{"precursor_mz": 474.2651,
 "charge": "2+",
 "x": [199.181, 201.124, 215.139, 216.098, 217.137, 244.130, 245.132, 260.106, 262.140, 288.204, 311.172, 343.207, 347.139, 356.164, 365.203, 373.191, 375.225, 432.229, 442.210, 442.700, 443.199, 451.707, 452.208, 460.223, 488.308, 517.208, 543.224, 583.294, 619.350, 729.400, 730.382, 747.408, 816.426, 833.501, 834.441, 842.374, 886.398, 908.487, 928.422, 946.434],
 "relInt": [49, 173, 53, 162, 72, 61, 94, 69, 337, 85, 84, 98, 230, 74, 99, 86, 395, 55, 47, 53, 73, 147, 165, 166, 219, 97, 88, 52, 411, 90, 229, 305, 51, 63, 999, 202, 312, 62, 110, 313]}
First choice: LSQMILDK
Assignment confidence: near certain, 99%
Formula: C41H74N10O13S; Calculated monoisotopic mass: 946.5158 Da; Error: -0.1 ppm; Matched intensity: 69%; Cleavages seen: 6 of 7; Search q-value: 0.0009; Protein: 26S proteasome regulatory subunit RPN6 (RPN6, Q12377); Residues: 377-384; Protein's organism: Saccharomyces cerevisiae; Precursor neutral mass: 946.516 Da; Residues the ladder does not order: D7-K8
Peak annotations:
201.124	b2
216.098	internal-SQ
217.137	internal-MI-CO
244.130	y2-H2O
245.132	internal-MI
260.106	internal-QM
262.140	y2
311.172	b3-H2O
347.139	internal-SQM
365.203	y6-H2O++
373.191	internal-QMI
375.225	y3
432.229	a4
442.210	b4-H2O
443.199	b4-NH3
460.223	b4
488.308	y4
619.350	y5
729.400	y6-H2O
730.382	y6-NH3
747.408	y6
816.426	y7-H2O
834.441	y7

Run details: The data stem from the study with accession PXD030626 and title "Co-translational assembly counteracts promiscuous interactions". The material is from Saccharomyces cerevisiae. Strep-Tactin affinity pull-down eluates reduced (TCEP), alkylated (IAA), S-trap tryptic digestion, OASIS desalting; nano-LC C18 (50 cm) 90 min gradient, data-dependent HCD on Orbitrap Fusion Lumos. Proteolysis was carried out with trypsin. These spectra were measured on Orbitrap Fusion Lumos. These are deconvoluted peaks, so an ion of higher charge, the precursor included, can appear at its 1+ m/z.